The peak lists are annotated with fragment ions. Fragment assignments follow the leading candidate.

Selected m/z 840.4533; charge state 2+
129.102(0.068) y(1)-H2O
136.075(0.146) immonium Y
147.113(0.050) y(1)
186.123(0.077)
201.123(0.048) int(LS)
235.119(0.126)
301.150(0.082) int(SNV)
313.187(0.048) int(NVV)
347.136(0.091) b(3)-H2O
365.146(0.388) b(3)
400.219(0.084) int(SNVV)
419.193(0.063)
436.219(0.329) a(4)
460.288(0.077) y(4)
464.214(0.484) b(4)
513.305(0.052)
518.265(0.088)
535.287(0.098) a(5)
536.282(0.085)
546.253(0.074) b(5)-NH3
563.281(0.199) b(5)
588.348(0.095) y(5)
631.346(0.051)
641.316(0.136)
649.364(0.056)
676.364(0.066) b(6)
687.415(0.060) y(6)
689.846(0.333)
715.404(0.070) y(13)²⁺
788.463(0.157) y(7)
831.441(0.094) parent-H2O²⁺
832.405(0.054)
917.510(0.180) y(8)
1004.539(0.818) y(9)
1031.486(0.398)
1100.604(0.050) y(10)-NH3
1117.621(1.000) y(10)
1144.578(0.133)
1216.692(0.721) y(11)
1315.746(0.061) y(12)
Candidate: YSNVVLSETVQNAKK [99%]
Modifications: none
Precursor error: +1.8 ppm
Explained intensity: 77%
Species: Cellulophaga lytica
Measured neutral mass: 1678.892 Da
Stretches of unproven order: Y1-S2, N12-K14

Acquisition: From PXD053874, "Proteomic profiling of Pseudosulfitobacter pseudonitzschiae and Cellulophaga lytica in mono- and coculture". The study covers Cellulophaga lytica and Pseudosulfitobacter pseudonitzschiae. Sample details: material: cells from agar colonies; medium: RMAR agar (1.2% agar). Digestion enzyme: trypsin. Which instrument and fragmentation? Orbitrap Exploris 480 and HCD.